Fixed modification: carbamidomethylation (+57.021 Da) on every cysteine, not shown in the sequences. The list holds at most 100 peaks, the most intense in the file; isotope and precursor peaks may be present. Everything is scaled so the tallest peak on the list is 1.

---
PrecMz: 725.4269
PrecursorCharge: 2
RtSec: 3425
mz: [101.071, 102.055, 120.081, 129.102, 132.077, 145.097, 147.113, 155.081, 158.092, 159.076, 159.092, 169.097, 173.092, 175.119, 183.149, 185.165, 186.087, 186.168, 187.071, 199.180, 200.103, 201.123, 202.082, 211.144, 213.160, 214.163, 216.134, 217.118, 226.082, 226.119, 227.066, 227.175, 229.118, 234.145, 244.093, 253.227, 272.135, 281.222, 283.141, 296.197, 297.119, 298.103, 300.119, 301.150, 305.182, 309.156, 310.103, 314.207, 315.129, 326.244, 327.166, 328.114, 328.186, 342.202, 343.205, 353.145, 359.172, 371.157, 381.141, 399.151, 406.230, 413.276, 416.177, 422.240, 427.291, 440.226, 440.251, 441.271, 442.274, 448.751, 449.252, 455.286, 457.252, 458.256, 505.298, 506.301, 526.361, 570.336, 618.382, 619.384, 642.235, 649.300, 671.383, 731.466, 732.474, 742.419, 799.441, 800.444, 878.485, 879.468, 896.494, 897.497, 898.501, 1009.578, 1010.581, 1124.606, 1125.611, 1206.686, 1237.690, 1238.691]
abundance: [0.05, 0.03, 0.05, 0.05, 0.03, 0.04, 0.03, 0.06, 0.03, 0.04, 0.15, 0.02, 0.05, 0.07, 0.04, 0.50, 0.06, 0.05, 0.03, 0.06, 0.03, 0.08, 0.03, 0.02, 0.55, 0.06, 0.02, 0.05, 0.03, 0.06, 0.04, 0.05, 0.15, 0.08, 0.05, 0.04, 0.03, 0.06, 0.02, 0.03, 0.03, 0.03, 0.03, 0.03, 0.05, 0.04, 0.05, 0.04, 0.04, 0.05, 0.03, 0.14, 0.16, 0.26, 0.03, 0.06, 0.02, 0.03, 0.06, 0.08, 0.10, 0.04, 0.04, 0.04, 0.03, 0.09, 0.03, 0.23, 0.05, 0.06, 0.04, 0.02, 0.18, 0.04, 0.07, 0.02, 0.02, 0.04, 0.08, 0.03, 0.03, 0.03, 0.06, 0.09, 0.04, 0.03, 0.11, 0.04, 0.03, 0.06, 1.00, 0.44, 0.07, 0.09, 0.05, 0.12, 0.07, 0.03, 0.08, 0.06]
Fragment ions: 175.119 y1 | 457.252 y4 | 570.336 y5 | 671.383 y6 | 742.419 y7 | 799.441 y8 | 896.494 y9 | 448.751 y9++ | 1009.578 y10 | 505.298 y10++ | 1124.606 y11 | 1237.690 y12 | 213.160 b2 | 326.244 b3 | 441.271 b4 | 158.092 y1-NH3 | 272.135 y2-NH3 | 440.226 y4-NH3 | 878.485 y9-H2O | 879.468 y9-NH3 | 185.165 a2 | 413.276 a4 | 145.097 internal-AT-CO | 155.081 internal-PG | 169.097 internal-PA | 173.092 internal-AT | 183.149 internal-LP-CO | 186.087 internal-AN | 201.123 internal-ID-CO | 211.144 internal-LP | 226.119 internal-PGA | 229.118 internal-ID | 283.141 internal-PAN | 327.166 internal-PGAT | 328.186 internal-VID | 342.202 internal-IDL | 440.251 internal-PGATL | 186.168 a2 isotope | 214.163 b2 isotope | 343.205 internal-IDL isotope | 442.274 b4 isotope | 449.252 y9++ isotope | 458.256 y4 isotope | 800.444 y8 isotope | 897.497 y9 isotope | 898.501 y9 2nd isotope | 1010.581 y10 isotope | 1125.611 y11 isotope | 1238.691 y12 isotope
Proposed peptide: IVIDLPGATLPANR
Certainty: very high
Other contenders: nothing close
PTMs: none
Molecular formula: C65H112N18O19
Explained intensity: 70%
Bonds covered: 10 of 13
Observed mass: 1448.839 Da
Order not fixed by the main ion series: I1-V2, P11-N13

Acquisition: The biological source of the sample is Synechococcus elongatus PCC 7942 = FACHB-805. Sample conditions: strain: PCC 7942; material: isolated thylakoid membranes; genotype: wild type; medium: BG11; treatment: growth light (40 µmol photons m-2 s-1); time: 14 days. Digestion enzyme: trypsin. The instrument was Q Exactive.